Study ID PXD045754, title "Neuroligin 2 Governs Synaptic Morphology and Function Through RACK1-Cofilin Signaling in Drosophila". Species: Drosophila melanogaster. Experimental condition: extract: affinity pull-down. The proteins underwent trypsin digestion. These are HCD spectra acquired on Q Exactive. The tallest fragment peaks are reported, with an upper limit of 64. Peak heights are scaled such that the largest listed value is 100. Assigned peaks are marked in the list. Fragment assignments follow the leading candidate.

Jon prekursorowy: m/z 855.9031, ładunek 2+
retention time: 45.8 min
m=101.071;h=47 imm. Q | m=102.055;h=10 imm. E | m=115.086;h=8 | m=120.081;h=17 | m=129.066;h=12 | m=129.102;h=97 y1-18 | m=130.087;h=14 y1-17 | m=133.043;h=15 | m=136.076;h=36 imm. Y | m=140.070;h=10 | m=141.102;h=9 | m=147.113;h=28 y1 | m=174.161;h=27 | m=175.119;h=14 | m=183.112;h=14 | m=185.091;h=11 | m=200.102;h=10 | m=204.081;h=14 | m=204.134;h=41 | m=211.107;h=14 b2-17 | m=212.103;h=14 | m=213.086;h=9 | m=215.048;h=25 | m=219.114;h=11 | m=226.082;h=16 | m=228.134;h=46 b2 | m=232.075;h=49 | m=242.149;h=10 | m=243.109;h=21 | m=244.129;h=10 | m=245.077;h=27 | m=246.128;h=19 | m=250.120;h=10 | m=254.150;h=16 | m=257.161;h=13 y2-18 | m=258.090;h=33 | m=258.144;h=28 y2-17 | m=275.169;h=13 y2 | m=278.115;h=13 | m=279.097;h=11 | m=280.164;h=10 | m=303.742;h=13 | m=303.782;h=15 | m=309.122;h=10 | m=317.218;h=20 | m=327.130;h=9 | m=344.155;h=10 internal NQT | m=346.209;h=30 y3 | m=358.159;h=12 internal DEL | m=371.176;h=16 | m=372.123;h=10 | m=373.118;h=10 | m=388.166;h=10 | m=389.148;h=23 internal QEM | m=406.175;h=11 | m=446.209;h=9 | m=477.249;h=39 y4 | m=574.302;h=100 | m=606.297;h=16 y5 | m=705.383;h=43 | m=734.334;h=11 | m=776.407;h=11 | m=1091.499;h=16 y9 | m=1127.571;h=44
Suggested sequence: INQTYDELQEMAQK [0.99]
Mods: none; Elemental formula: C72H115N19O27S; Mass error: -0.8 ppm; Backbone bonds with an ion: 7 of 13; Protein match: Karst, isoform E (kst, A8JNJ6); Taxon: Drosophila melanogaster; Neutral mass: 1709.792 Da; Residues whose order the peaks leave open: I1-N2, Q3-Y5, D6-Q9